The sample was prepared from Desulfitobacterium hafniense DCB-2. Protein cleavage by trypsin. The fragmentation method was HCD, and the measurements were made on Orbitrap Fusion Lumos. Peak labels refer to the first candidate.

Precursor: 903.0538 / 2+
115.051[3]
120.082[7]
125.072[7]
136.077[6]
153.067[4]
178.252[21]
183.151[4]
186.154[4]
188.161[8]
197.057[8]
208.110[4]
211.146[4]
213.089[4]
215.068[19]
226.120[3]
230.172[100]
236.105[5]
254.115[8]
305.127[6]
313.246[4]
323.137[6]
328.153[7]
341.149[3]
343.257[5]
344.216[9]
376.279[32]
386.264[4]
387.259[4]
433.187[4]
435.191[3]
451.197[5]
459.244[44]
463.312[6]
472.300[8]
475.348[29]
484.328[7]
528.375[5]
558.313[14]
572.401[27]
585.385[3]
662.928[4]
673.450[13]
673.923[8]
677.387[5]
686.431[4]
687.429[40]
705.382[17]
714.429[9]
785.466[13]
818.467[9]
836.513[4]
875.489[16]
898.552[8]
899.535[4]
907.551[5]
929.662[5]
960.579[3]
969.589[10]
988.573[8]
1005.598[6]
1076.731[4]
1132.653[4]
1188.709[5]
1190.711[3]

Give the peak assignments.
376.279 y1, 463.312 y2, 673.450 y4, 836.513 y5, 907.551 y6, 343.257 b1, 472.300 b2, 585.385 b3, 714.429 b4, 785.466 b5, 898.552 b6, 969.589 b7, 1132.653 b8, 686.431 a4, 136.077 immonium Y, 230.172 tag ion

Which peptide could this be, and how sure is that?
(tmt)-LELEAIAYPLSK(tmt) (99%)